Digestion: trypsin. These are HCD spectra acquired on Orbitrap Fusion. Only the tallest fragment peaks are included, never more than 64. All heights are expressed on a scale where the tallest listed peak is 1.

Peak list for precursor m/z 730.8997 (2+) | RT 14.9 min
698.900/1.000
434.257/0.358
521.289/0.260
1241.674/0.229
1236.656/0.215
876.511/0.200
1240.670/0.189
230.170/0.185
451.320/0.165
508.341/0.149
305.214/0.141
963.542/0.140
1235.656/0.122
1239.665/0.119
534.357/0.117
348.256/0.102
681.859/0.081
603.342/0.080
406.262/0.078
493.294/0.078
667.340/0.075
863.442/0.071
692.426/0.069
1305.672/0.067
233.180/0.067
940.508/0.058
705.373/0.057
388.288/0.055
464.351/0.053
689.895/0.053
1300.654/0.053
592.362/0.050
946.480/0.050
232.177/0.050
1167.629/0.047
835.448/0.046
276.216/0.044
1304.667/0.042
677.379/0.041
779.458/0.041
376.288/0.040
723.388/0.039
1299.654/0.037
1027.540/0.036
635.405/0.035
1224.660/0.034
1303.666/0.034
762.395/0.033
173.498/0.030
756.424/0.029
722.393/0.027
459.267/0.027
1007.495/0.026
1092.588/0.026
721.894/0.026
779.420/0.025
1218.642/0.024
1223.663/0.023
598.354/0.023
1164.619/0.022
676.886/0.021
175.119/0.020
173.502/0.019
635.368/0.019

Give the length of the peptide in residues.
8 residues long.

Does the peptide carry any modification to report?
Yes, the peptide is modified: a TMTpro tag on the N-terminus, oxidation on M7 and a TMTpro tag on K8.

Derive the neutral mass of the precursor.
Taking the proton mass 1.00728 off the m/z and then multiplying by 2 gives 1459.785 Da.

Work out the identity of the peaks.
ion	m/z
tag ion	305.214
a(1)	406.262
b(1)	434.257
y(1)	451.320
a(2)	493.294
b(2)	521.289
y(2)-CH4SO	534.357
y(2)	598.354
y(3)-CH4SO	635.405
a(4)	677.379
y(4)-CH4SO	692.426
p-CH4SO++	698.900
b(4)	705.373
p-H2O++	721.894
p-H2O++ M+1	722.393
y(4)	756.424
b(5)	762.395
y(5)-CH4SO	779.458
a(6)	835.448
b(6)	863.442
y(6)-CH4SO	876.511
y(6)	940.508
b(7)-CH4SO	946.480
y(7)-CH4SO	963.542
y(7)	1027.540

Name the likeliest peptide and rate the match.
{"[TMTpro]-ESPSGTM[Oxidation]K[TMTpro]": "99%"}

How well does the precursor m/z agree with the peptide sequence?
The computed m/z is 730.8992; the error is therefore +0.7 ppm.

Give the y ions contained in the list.
y1, y2, y4, y6 and y7.

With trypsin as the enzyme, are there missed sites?
Zero.

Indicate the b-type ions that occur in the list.
b1, b2, b4, b5 and b6.